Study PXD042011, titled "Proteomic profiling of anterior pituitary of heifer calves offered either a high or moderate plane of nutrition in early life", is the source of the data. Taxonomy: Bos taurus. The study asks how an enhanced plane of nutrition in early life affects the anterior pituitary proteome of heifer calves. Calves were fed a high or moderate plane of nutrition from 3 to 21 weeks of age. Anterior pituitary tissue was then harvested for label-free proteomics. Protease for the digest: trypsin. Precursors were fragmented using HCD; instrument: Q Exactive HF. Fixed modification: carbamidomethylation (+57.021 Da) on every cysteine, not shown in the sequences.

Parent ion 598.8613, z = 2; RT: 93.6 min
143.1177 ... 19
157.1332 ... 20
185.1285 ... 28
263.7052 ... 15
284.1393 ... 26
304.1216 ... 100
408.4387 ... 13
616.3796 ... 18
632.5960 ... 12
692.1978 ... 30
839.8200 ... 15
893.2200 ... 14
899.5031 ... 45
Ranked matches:
1. ALLPWLLSQR [high]
Modifications: none
Molecular formula: C57H93N15O13
Theoretical neutral mass: 1195.7077 Da
Mass error: +0.3 ppm
Share of listed intensity explained: 31%
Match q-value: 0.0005
Protein: tRNA (uracil-5-)-methyltransferase homolog A (TRMT2A, E1BMX2)
Protein positions: 236-245
Species: Bos taurus
Measured neutral mass: 1195.708 Da
Order not fixed by the main ion series: A1-L2, P4-W5, L6-R10
Annotation: 616.3796 [y5], 899.5031 [y7], 185.1285 [b2], 157.1332 [a2]